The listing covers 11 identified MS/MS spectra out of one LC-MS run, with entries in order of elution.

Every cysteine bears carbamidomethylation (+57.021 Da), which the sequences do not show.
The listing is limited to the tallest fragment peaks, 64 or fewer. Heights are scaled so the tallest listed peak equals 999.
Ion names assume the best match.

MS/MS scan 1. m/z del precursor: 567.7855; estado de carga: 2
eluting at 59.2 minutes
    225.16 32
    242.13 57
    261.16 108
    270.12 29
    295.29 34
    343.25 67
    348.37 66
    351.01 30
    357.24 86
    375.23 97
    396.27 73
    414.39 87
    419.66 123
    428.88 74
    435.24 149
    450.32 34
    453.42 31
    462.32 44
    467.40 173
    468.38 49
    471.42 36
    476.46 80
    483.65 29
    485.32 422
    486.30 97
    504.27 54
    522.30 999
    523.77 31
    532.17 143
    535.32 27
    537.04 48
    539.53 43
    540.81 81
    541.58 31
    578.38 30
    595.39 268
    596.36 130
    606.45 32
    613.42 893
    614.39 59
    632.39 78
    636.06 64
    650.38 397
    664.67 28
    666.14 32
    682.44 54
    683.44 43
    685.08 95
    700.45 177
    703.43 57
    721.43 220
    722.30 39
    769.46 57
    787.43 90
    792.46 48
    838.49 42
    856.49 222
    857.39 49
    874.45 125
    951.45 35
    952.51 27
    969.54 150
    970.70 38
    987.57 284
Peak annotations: 261.16 y(2)+ | 348.37 y(3)+ | 435.24 y(4)+ | 522.30 y(5)+ | 650.38 y(6)+ | 721.43 y(7)+ | 792.46 y(8)+ | 242.13 b(2)+ | 343.25 b(3)+ | 414.39 b(4)+ | 485.32 b(5)+ | 613.42 b(6)+ | 700.45 b(7)+ | 787.43 b(8)+ | 874.45 b(9)+ | 987.57 b(10)+ | 504.27 y(5)-H2O+ | 632.39 y(6)-H2O+ | 703.43 y(7)-H2O+ | 225.16 b(2)-NH3+ | 396.27 b(4)-H2O+ | 467.40 b(5)-H2O+ | 595.39 b(6)-H2O+ | 682.44 b(7)-H2O+ | 769.46 b(8)-H2O+ | 856.49 b(9)-H2O+ | 969.54 b(10)-H2O+ | 486.30 b(5)+ isotope | 614.39 b(6)+ isotope | 722.30 y(7)+ isotope | 970.70 b(10)-H2O+ isotope
What it could be: {"LQTAAQSSSLE": 0.99}
Modified residues: none | Theoretical neutral mass: 1133.5564 Da | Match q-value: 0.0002 | From protein: Actin (act1, P10989)

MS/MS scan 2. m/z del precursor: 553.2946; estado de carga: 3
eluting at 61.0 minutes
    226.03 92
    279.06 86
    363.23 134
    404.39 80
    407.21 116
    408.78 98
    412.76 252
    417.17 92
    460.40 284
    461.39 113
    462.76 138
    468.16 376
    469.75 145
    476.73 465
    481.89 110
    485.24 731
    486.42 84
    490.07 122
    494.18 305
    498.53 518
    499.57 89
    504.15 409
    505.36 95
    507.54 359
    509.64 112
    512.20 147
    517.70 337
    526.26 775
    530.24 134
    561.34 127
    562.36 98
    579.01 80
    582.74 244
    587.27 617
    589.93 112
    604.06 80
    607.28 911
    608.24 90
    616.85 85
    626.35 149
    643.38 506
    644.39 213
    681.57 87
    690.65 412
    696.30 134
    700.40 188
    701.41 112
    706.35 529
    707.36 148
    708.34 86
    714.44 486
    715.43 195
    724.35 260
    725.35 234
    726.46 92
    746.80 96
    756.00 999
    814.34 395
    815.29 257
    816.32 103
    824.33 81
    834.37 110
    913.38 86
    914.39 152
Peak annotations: 279.06 y(2)+ | 407.21 y(3)+ | 494.18 y(4)+ | 607.28 y(5)+ | 706.35 y(6)+ | 834.37 y(7)+ | 481.89 y(8)++ | 587.27 y(10)++ | 485.24 b(5)+ | 696.30 b(7)+ | 824.33 b(8)+ | 412.76 b(8)++ | 476.73 b(9)++ | 526.26 b(10)++ | 582.74 b(11)++ | 626.35 b(12)++ | 690.65 b(13)++ | 756.00 b(14)++ | 486.42 b(5)+ isotope | 608.24 y(5)+ isotope | 707.36 y(6)+ isotope
What it could be: {"SGRAIPNQQVLSKME": 0.99}
Modified residues: none | Theoretical neutral mass: 1656.8617 Da | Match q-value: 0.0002 | From protein: Multiprotein-bridging factor 1 (mbf1, O94700)

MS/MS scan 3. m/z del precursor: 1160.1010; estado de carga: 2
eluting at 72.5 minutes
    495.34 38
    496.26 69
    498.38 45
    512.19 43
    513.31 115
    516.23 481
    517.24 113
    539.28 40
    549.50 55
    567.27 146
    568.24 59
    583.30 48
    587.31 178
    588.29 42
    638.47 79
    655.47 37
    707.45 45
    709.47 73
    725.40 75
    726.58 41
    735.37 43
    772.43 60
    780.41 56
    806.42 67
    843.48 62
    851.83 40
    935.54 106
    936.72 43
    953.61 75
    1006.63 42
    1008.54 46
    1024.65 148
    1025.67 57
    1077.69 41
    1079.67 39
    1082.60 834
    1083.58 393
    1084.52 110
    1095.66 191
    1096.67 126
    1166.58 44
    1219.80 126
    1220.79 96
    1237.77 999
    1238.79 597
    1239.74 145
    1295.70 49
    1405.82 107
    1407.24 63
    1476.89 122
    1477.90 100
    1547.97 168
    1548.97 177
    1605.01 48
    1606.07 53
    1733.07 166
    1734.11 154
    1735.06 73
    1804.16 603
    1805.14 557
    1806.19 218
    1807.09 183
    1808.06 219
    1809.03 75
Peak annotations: 516.23 y(5)+ | 587.31 y(6)+ | 772.43 y(9)+ | 843.48 y(10)+ | 1082.60 y(13)+ | 1295.70 y(16)+ | 513.31 b(5)+ | 953.61 b(11)+ | 1024.65 b(12)+ | 1095.66 b(13)+ | 1166.58 b(14)+ | 1237.77 b(15)+ | 1405.82 b(17)+ | 1476.89 b(18)+ | 1547.97 b(19)+ | 1605.01 b(20)+ | 1733.07 b(22)+ | 1804.16 b(23)+ | 498.38 y(5)-H2O+ | 495.34 b(5)-H2O+ | 496.26 b(5)-NH3+ | 935.54 b(11)-H2O+ | 1006.63 b(12)-H2O+ | 1077.69 b(13)-H2O+ | 1219.80 b(15)-H2O+ | 517.24 y(5)+ isotope | 588.29 y(6)+ isotope | 1025.67 b(12)+ isotope | 1083.58 y(13)+ isotope | 1096.67 b(13)+ isotope | 1220.79 b(15)-H2O+ isotope | 1238.79 b(15)+ isotope | 1477.90 b(18)+ isotope | 1548.97 b(19)+ isotope | 1606.07 b(20)+ isotope | 1734.11 b(22)+ isotope | 1805.14 b(23)+ isotope
What it could be: {"KLATVPSGGAAAAAAPAAAGGAAPAAEE": 0.90}
Modified residues: none | Theoretical neutral mass: 2318.1866 Da | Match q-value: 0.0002 | From protein: Large ribosomal subunit protein P2C (rpp203, O14317)

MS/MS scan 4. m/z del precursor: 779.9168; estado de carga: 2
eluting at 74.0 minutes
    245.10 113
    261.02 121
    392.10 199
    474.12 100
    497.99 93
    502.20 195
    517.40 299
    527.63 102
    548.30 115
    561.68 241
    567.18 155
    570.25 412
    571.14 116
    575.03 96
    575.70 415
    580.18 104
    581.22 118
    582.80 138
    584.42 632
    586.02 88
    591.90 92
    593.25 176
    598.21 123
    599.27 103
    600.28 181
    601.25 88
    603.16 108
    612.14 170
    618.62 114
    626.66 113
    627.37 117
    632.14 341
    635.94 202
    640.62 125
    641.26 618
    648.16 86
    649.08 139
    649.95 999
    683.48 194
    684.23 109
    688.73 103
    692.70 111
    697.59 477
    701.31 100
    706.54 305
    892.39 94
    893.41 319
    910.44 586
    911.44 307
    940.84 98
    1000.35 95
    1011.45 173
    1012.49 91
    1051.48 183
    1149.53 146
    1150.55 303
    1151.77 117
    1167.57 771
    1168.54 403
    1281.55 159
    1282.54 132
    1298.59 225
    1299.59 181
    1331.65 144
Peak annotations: 261.02 y(2)+ | 392.10 y(3)+ | 548.30 y(5)+ | 649.08 y(6)+ | 1331.65 y(13)+ | 598.21 b(6)+ | 910.44 b(9)+ | 1011.45 b(10)+ | 1167.57 b(12)+ | 584.42 b(12)++ | 1298.59 b(13)+ | 649.95 b(13)++ | 706.54 b(14)++ | 580.18 b(6)-H2O+ | 581.22 b(6)-NH3+ | 892.39 b(9)-H2O+ | 893.41 b(9)-NH3+ | 1051.48 b(11)-NH3+ | 1149.53 b(12)-H2O+ | 1150.55 b(12)-NH3+ | 1281.55 b(13)-NH3+ | 570.25 a(6)+ | 911.44 b(9)+ isotope | 1012.49 b(10)+ isotope | 1168.54 b(12)+ isotope | 1282.54 b(13)-NH3+ isotope | 1299.59 b(13)+ isotope
What it could be: {"QVANGQKAITGVMIE": 0.99}
Modified residues: none | Theoretical neutral mass: 1557.8185 Da | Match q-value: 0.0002 | From protein: Putative phospho-2-dehydro-3-deoxyheptonate aldolase (SPAC24H6.10c, Q09755)

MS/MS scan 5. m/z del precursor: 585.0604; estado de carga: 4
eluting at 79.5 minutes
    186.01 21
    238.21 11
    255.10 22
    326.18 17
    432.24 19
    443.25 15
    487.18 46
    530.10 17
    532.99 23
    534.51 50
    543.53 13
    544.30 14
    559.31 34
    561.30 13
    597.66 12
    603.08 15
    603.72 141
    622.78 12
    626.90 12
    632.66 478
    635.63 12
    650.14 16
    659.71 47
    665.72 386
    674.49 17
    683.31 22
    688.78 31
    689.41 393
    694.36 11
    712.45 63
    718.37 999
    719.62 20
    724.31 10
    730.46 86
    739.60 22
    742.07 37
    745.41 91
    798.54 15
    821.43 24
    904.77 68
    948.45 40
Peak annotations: 821.43 y(7)+ | 487.18 y(13)+++ | 532.99 y(14)+++ | 904.77 y(16)++ | 603.72 y(16)+++ | 665.72 y(18)+++ | 689.41 y(19)+++ | 718.37 y(20)+++ | 186.01 b(2)+ | 255.10 b(3)-H2O+
What it could be: {"NASAVSPDHPVVITKFIEGARE": 0.99}
Modified residues: none | Theoretical neutral mass: 2336.2125 Da | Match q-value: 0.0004 | From protein: Carbamoyl phosphate synthase arginine-specific large chain, mitochondrial (arg4, O94313)

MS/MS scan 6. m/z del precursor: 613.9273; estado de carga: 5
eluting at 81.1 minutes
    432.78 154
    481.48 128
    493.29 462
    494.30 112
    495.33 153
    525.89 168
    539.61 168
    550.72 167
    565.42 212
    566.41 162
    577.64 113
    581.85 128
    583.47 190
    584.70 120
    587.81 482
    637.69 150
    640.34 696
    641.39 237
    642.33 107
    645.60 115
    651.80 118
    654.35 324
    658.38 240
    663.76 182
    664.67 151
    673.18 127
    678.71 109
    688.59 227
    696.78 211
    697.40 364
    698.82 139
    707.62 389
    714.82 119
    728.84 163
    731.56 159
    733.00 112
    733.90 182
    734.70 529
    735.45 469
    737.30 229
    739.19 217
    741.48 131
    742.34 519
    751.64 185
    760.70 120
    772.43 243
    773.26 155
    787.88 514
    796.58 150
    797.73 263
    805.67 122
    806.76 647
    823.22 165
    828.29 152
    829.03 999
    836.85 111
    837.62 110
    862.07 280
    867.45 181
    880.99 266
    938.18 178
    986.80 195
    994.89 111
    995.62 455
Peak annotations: 493.29 y(4)+ | 640.34 y(5)+ | 867.45 y(7)+ | 787.88 y(13)++ | 836.85 y(14)++ | 938.18 y(16)++ | 994.89 y(17)++ | 734.70 y(19)+++ | 583.47 b(5)+ | 654.35 b(12)++ | 697.40 b(13)++ | 797.73 b(15)++ | 565.42 b(5)-H2O+ or y(9)++ | 494.30 y(4)+ isotope | 641.39 y(5)+ isotope
What it could be: {"NKLKVPAINVNDSVTKSKFDNLFGCKE": 0.99}
Modified residues: only the fixed ones | Theoretical neutral mass: 3064.6016 Da | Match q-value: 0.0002 | From protein: Adenosylhomocysteinase (pi047, O13639)

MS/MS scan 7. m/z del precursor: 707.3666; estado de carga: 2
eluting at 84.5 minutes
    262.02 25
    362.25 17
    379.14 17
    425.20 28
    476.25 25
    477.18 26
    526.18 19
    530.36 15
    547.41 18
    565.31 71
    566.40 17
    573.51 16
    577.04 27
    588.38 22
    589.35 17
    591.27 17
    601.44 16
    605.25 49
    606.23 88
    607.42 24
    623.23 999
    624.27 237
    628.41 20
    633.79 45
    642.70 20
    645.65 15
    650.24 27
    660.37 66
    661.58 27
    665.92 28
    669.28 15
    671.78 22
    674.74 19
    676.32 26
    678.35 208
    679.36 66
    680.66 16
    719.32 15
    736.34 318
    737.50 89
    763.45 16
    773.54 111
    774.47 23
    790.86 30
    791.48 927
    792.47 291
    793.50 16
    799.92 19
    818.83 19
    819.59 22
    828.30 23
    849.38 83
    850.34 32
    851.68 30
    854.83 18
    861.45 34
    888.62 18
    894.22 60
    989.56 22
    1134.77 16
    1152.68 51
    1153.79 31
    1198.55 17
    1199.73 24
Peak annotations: 262.02 y(2)+ | 425.20 y(3)+ | 526.18 y(4)+ | 623.23 y(5)+ | 736.34 y(6)+ | 849.38 y(7)+ | 565.31 b(5)+ | 678.35 b(6)+ | 791.48 b(7)+ | 989.56 b(9)+ | 1152.68 b(10)+ | 605.25 y(5)-H2O+ | 606.23 y(5)-NH3+ | 660.37 b(6)-H2O+ | 773.54 b(7)-H2O+ | 566.40 b(5)+ isotope | 607.42 y(5)-NH3+ isotope | 624.27 y(5)+ isotope | 679.36 b(6)+ isotope | 737.50 y(6)+ isotope | 792.47 b(7)+ isotope | 850.34 y(7)+ isotope | 1153.79 b(10)+ isotope
What it could be: {"SKYSVLLPTYNE": 0.99}
Modified residues: none | Theoretical neutral mass: 1412.7187 Da | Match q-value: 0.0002 | From protein: Dolichol-phosphate mannosyltransferase (dpm1, O14466)

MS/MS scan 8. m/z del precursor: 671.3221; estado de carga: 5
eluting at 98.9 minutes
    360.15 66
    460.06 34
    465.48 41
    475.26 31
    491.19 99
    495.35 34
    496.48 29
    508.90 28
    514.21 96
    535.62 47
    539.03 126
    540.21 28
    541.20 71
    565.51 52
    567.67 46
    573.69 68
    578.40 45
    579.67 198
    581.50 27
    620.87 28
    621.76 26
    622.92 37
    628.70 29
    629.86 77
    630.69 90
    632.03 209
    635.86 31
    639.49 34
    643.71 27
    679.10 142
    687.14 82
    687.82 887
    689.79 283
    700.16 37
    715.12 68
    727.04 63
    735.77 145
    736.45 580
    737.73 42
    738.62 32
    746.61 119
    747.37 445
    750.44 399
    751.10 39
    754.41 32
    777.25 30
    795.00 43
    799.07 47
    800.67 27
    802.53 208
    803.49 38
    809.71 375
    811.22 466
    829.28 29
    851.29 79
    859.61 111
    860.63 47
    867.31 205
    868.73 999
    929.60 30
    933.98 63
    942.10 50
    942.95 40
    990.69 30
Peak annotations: 539.03 y(9)++ | 632.03 y(10)++ | 811.22 y(13)++ | 868.73 y(14)++ | 579.67 y(14)+++ | 929.60 b(8)+ | 687.82 b(12)++ | 735.77 b(13)++ | 809.71 b(14)++ | 867.31 b(15)++ | 859.61 y(14)-H2O++ | 802.53 a(7)+
What it could be: {"LSKKYPIVSIEDPFDQDDWSAWTHM[Oxidation]KAE": 0.95}
Modified residues: oxidation on M25 | Theoretical neutral mass: 3351.5758 Da | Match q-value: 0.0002 | From protein: Enolase 1-1 (eno101, P40370)

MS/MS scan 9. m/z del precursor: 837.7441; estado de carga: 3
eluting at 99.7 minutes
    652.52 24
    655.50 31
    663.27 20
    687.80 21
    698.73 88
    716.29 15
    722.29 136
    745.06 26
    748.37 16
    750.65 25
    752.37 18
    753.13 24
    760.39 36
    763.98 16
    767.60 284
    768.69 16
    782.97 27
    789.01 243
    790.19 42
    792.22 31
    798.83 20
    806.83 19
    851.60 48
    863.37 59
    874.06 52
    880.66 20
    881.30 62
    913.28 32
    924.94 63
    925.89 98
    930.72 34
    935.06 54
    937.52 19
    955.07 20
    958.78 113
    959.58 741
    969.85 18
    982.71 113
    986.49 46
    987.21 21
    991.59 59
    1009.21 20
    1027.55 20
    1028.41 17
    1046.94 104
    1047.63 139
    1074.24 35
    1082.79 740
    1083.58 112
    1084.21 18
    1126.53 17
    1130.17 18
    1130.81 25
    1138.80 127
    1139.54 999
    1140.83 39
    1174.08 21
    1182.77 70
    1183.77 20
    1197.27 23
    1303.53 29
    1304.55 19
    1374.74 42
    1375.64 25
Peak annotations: 663.27 y(6)+ | 881.30 y(8)+ | 1374.74 b(12)+ | 851.60 b(15)++ | 924.94 b(16)++ | 982.71 b(17)++ | 1046.94 b(18)++ | 698.73 b(18)+++ | 1082.79 b(19)++ | 722.29 b(19)+++ | 1139.54 b(20)++ | 1182.77 b(21)++ | 789.01 b(21)+++ | 863.37 y(8)-H2O+ | 1375.64 b(12)+ isotope
What it could be: {"ILNSPDRACYLAKQAFDEAISE": 0.99}
Modified residues: only the fixed ones | Theoretical neutral mass: 2510.2111 Da | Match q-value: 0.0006 | From protein: Checkpoint signal transducer rad24 (rad24, P42656)

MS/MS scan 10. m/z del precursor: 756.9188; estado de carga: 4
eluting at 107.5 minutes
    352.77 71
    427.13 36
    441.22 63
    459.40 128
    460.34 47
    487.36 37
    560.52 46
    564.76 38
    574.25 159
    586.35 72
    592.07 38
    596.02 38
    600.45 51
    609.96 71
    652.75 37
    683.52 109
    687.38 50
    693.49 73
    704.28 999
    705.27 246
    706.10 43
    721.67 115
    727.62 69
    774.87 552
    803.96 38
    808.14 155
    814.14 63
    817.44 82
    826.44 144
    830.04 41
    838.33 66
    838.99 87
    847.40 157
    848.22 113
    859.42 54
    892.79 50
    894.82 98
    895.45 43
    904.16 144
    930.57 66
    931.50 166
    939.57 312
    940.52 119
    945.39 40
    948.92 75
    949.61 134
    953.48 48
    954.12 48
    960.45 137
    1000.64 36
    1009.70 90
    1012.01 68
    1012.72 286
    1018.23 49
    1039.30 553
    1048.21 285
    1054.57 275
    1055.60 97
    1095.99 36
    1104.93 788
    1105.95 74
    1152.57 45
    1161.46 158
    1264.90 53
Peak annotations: 704.28 y(6)+ | 352.77 y(6)++ | 817.44 y(7)+ | 930.57 y(8)+ | 564.76 y(10)++ | 803.96 y(14)++ | 847.40 y(15)++ | 904.16 y(16)++ | 953.48 y(17)++ | 1018.23 y(18)++ | 586.35 b(6)+ | 683.52 b(7)+ | 560.52 b(11)++ | 609.96 b(12)++ | 892.79 b(17)++ | 1048.21 b(20)++ | 1104.93 b(21)++ | 1161.46 b(22)++ | 774.87 b(22)+++ | 687.38 y(6)-NH3+ | 859.42 b(9)-H2O+ | 1039.30 b(20)-H2O++ | 705.27 y(6)+ isotope
What it could be: {"VKGVTTPPPLEVISIDHLPTLLPRESSE": 0.90}
Modified residues: none | Theoretical neutral mass: 3023.6543 Da | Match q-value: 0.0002 | From protein: Saccharopine dehydrogenase [NAD(+), L-lysine-forming] (lys3, Q09694)

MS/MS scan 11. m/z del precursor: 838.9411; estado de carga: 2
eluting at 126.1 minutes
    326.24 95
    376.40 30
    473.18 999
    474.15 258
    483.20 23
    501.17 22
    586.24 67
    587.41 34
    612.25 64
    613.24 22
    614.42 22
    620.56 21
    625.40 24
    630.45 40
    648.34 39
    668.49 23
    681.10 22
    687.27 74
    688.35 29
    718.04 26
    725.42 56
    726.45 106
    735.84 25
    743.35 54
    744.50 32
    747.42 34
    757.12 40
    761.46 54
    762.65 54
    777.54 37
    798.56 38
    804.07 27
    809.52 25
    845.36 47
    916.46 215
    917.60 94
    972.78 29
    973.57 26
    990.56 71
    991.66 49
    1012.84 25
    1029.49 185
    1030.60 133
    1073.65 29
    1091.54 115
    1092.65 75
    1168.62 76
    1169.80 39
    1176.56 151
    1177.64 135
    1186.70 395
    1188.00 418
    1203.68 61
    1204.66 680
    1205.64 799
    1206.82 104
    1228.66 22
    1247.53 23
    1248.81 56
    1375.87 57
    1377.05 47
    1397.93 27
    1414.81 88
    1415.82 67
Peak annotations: 473.18 y(4)+ | 586.24 y(5)+ | 687.27 y(6)+ | 916.46 y(8)+ | 1029.49 y(9)+ | 1176.56 y(10)+ | 1247.53 y(11)+ | 501.17 b(6)+ | 648.34 b(7)+ | 761.46 b(8)+ | 990.56 b(10)+ | 1091.54 b(11)+ | 1204.66 b(12)+ | 1414.81 b(14)+ | 483.20 b(6)-H2O+ | 743.35 b(8)-H2O+ | 1073.65 b(11)-H2O+ | 1186.70 b(12)-H2O+ | 474.15 y(4)+ isotope | 587.41 y(5)+ isotope | 688.35 y(6)+ isotope | 744.50 b(8)-H2O+ isotope | 917.60 y(8)+ isotope | 991.66 b(10)+ isotope | 1030.60 y(9)+ isotope | 1092.65 b(11)+ isotope | 1177.64 y(10)+ isotope | 1415.82 b(14)+ isotope
What it could be: {"STIGAAFLTQTLPIDE": 0.99}
Modified residues: none | Theoretical neutral mass: 1675.8669 Da | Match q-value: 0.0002 | From protein: GTP-binding protein ypt5 (ypt5, P36586)

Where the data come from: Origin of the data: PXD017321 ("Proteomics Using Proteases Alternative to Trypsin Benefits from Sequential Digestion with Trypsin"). Organism(s): Schizosaccharomyces pombe OY26. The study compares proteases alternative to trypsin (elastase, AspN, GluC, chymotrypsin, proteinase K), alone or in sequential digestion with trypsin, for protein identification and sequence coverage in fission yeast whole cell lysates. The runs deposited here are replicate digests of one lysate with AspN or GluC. Experimental condition: strain: oy26; material: whole cell lysate; extract: in-gel digest with GluC. Proteolysis was carried out with Glu-C. Fragment spectra were generated by CID and measured on LTQ Orbitrap Elite. Fragment tolerance: 0.5 m/z.